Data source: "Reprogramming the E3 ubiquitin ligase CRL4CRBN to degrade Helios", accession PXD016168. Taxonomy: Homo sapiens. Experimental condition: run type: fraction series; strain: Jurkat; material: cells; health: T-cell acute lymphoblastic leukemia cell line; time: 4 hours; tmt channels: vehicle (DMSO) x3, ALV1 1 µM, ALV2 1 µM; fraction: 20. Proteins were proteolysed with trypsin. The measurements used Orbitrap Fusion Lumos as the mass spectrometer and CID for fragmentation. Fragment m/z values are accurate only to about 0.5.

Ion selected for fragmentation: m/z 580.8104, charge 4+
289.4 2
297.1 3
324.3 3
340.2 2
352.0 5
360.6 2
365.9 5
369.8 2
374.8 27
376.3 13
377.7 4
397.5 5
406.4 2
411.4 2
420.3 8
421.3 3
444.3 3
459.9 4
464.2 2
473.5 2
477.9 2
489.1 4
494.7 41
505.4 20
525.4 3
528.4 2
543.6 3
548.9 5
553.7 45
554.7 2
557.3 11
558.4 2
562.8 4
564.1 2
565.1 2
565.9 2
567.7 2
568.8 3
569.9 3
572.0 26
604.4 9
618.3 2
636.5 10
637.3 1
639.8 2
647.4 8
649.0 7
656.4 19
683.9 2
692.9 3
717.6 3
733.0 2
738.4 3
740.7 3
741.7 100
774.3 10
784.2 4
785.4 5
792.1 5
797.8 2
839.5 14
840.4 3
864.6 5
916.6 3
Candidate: [TMT6plex]-SFNC[Carbamidomethyl]TPIEGMLSHQLK[TMT6plex] (prob. 99%)
Modifications: a TMT 6/10/11-plex tag on the N-terminus, carbamidomethylation on C4 and a TMT 6/10/11-plex tag on K16; Formula: C96[13C]8H168N24[15N]2O29S2; Intensity explained: 44%; Backbone bonds with an ion: 7 of 15; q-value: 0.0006; From protein: Proliferation-associated protein 2G4 (PA2G4, Q9UQ80); Residues: 176-191; Organism: Homo sapiens; Observed mass: 2319.212 Da; Order not fixed by the main ion series: S1-C4, G9-Q14
Ion assignments: 376.3: y1; 572.0: y8^2; 636.5: y9^2; 692.9: y10^2; 741.7: y11^2; 494.7: y11^3; 792.1: y12^2; 738.4: b4; 839.5: b5; 916.6: b14^2; 840.4: b5 iso1